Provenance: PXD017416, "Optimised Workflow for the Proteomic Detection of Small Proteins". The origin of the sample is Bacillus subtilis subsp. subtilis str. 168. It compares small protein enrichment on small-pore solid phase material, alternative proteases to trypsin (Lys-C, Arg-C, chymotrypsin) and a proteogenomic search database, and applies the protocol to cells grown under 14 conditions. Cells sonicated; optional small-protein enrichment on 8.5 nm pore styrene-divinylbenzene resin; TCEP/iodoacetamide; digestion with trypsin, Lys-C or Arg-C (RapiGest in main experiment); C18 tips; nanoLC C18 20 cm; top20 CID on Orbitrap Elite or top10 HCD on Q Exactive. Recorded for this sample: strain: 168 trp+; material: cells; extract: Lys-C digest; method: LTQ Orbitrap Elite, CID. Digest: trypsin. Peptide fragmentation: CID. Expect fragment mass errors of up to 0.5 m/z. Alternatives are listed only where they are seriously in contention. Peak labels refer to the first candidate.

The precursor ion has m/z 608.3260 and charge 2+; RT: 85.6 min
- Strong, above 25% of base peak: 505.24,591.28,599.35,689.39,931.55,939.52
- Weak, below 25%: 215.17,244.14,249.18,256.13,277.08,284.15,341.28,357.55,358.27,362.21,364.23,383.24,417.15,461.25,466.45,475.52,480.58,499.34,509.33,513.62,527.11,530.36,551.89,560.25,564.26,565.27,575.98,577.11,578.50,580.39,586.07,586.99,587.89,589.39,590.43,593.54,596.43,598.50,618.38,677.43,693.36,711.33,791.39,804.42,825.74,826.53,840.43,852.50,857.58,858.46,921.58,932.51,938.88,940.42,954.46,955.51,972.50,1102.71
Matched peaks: 244.14 -> y2 +PK; 358.27 -> y3 +N; 505.24 -> y4 +F; 618.38 -> y5 +L; 689.39 -> y6 +A; 852.50 -> y7 +Y; 939.52 -> y8 +S; 1102.71 -> y9 +Y; 551.89 -> y9²⁺; 277.08 -> b2 +LY; 364.23 -> b3 +S; 711.33 -> b6 +YAL; 858.46 -> b7 +F; 972.50 -> b8 +N; 341.28 -> y3-NH3; 921.58 -> y8-H2O; 461.25 -> y8-H2O²⁺; 509.33 -> b4-H2O; 580.39 -> b5-H2O; 693.36 -> b6-H2O; 840.43 -> b7-H2O; 954.46 -> b8-H2O; 955.51 -> b8-NH3; 249.18 -> a2; 499.34 -> a4; 599.35 -> parent-H2O²⁺; 940.42 -> y8 isotope
Peptide: LYSYALFNPK (prob. 0.99)
Modified residues: none
Theoretical neutral mass: 1214.6336 Da
Precursor error: +3.2 ppm
Explained intensity: 64%
Bonds covered: 8 of 9
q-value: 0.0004
Source protein: Peptide deformylase 2 (defB, Q45495)
Observed mass: 1214.637 Da